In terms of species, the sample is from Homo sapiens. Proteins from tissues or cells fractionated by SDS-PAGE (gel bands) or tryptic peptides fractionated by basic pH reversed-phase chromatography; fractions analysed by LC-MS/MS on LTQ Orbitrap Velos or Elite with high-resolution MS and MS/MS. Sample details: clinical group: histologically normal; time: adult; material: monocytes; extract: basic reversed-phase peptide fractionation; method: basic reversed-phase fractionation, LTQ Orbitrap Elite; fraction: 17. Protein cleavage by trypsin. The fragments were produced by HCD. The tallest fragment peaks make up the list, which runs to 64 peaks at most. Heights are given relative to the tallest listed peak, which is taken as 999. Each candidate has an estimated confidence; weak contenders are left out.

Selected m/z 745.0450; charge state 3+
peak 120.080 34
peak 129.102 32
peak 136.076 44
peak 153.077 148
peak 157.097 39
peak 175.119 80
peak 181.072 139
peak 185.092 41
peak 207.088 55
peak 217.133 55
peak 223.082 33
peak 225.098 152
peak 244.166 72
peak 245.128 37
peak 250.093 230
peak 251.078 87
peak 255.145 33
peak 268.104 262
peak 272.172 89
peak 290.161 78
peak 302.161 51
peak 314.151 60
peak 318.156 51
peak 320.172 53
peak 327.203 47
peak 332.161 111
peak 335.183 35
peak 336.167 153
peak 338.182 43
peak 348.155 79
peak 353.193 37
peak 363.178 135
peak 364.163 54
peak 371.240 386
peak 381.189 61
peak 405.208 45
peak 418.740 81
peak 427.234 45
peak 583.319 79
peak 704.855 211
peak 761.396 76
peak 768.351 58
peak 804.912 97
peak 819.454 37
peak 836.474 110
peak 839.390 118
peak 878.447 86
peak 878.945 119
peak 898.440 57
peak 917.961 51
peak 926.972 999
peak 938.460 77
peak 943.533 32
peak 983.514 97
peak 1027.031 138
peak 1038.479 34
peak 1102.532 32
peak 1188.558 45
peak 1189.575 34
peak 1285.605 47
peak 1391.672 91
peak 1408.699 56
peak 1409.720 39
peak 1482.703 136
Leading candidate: [Carbamyl]-HSLPFSLPSQMEPRPDVPR
Estimated confidence: 99%
Lower-ranked matches: n/a
Theoretical neutral mass: 2232.1110 Da
Bond coverage: 12 of 18
From protein: E3 ubiquitin-protein ligase CBL (CBL, P22681)
Species: Homo sapiens
Measured neutral mass: 2232.113 Da
Stretches of unproven order: P8-E12, P13-R14, P15-D16
Fragment ions:
imm. F: 120.080
a(1): 153.077
internal PS-CO: 157.097
y(1): 175.119
b(1): 181.072
internal PS: 185.092
internal PF-CO: 217.133
internal PF: 245.128
b(2)-H2O: 250.093
y(2)-NH3: 255.145
b(2): 268.104
y(2): 272.172
internal PFS-H2O: 314.151
internal PFS: 332.161
a(3): 353.193
b(3)-H2O: 363.178
y(3): 371.240
b(3): 381.189
y(7)^2+: 418.740
y(5): 583.319
y(12)^2+: 704.855
y(13)^2+: 761.396
y(14)^2+: 804.912
y(7)-NH3: 819.454
y(7): 836.474
y(15)^2+: 878.447
y(15)^2+ iso1: 878.945
y(16)-H2O^2+: 917.961
y(16)^2+: 926.972
y(17)^2+: 983.514
y(18)^2+: 1027.031
y(12)-NH3: 1391.672
y(12): 1408.699